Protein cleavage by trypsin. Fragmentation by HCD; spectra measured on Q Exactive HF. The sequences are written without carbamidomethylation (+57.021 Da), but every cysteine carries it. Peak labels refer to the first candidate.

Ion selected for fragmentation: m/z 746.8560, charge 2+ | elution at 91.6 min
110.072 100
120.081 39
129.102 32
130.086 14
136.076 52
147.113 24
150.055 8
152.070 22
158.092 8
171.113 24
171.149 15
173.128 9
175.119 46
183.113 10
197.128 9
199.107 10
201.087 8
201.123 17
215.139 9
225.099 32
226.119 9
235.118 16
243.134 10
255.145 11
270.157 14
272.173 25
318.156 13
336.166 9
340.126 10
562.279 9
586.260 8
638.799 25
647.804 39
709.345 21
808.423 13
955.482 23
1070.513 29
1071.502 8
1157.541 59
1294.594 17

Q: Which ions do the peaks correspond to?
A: 110.072 immonium H, 120.081 immonium F, 158.092 y1-NH3, 171.113 a2, 175.119 y1, 199.107 b2, 225.099 internal HS, 235.118 internal PH, 318.156 b3-H2O, 336.166 b3, 340.126 internal HSD, 562.279 y5, 638.799 y11-H2O 2+, 647.804 y11 2+, 709.345 y6, 808.423 y7, 955.482 y8, 1070.513 y9, 1157.541 y10, 1294.594 y11

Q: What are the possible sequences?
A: TPHSDFVFANAMR (near certain)

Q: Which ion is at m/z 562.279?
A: m/z 562.279 is identified as y5, representing the last 5 residues (ANAMR), charge 1+.

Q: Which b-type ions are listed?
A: b2 and b3.

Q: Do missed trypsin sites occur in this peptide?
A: No.

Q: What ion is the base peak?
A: The ion observed at m/z 110.072 is immonium H. It represents the immonium ion of histidine.